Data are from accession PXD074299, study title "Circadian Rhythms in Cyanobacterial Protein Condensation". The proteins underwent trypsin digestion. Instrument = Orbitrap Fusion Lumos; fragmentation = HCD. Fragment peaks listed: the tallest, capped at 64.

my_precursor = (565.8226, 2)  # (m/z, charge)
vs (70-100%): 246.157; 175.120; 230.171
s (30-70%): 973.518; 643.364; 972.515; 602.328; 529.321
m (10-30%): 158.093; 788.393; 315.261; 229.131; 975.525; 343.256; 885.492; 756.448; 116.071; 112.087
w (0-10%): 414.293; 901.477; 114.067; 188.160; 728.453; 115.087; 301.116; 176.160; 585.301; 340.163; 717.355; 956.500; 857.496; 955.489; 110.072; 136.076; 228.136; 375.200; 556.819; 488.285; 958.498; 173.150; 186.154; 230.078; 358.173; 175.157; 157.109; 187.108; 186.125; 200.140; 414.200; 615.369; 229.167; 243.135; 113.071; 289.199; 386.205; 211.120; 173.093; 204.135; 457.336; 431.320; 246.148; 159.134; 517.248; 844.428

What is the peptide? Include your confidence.
* (+229.16)-IADNLEAR (confidence 99%)

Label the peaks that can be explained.
246.16,y2
175.12,y1
230.17,cleaved tag
643.36,b4
602.33,y5
529.32,b3
158.09,y1-NH3
788.39,y7
315.26,a1
229.13,y2-NH3
343.26,b1
885.49,b6
756.45,b5
112.09,imm(R-NH3)
414.29,b2
728.45,a5
301.12,int. ADN
585.30,y5-NH3
717.36,y6
857.50,a6
228.14,int. NL
375.20,y3
556.82,precursor-H2O^2
488.29,y4
230.08,int. DN
358.17,y3-NH3
157.11,y1-H2O
200.14,int. NL-CO
414.20,int. ADNL
615.37,a4
243.14,int. LE